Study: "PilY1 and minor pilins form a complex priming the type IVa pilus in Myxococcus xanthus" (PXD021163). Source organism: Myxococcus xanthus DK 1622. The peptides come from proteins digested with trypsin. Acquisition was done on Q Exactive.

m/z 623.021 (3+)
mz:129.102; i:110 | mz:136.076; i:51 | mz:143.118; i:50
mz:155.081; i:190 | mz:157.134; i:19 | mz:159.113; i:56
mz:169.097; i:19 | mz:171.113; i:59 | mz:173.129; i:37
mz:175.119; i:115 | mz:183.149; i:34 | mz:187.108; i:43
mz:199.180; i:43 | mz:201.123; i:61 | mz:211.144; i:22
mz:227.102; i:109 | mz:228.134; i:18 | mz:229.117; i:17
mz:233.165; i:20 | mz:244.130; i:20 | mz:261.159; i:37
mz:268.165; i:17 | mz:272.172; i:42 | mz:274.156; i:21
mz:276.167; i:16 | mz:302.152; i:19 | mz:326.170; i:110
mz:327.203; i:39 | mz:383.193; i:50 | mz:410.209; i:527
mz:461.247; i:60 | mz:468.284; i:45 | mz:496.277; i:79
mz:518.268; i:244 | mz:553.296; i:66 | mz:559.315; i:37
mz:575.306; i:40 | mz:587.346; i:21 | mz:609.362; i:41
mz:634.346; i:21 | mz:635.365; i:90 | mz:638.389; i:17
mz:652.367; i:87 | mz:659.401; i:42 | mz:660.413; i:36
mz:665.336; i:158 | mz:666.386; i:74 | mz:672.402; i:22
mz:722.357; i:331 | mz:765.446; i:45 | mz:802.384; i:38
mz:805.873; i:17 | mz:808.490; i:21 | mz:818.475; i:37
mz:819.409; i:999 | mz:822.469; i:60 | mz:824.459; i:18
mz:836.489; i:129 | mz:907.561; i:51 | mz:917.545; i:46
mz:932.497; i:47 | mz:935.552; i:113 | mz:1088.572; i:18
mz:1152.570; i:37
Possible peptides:
  LGLPEVGLGVIPGFGGTQR (99%)
Explained intensity: 77% | Bonds covered: 11 of 18 | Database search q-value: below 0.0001 | Protein: 3-hydroxybutyryl-CoA dehydratase (crt, Q1D5U2) | Protein positions: 128-146 | Precursor neutral mass: 1866.041 Da | Residues the ladder does not order: L1-G2, L3-V6, L8-G9, G16-Q18
Peak assignments:
y1 +R 175.119
y4 +GTQ 461.247
y5 +G 518.268
y6 +F 665.336
y7 +G 722.357
y8 +P 819.409
y8²⁺ 410.209
y9 +I 932.497
b2 +LG 171.113
b6 609.362
b7 +G 666.386
b9 +LG 836.489
b10 +V 935.552
y8-NH3 802.384
b9-H2O 818.475
b10-H2O 917.545
a2 143.118
a7 638.389
a9 808.490
a10 907.561
int PG 155.081
int LP-CO 183.149
int EV-CO 201.123
int LP 211.144
int PE 227.102
int GLG 228.134
int EV 229.117
int GLP 268.165
int PGF 302.152
int PEV 326.170
int VGLG 327.203
int PEVG 383.193
int PEVGL 496.277
int PEVGLG 553.296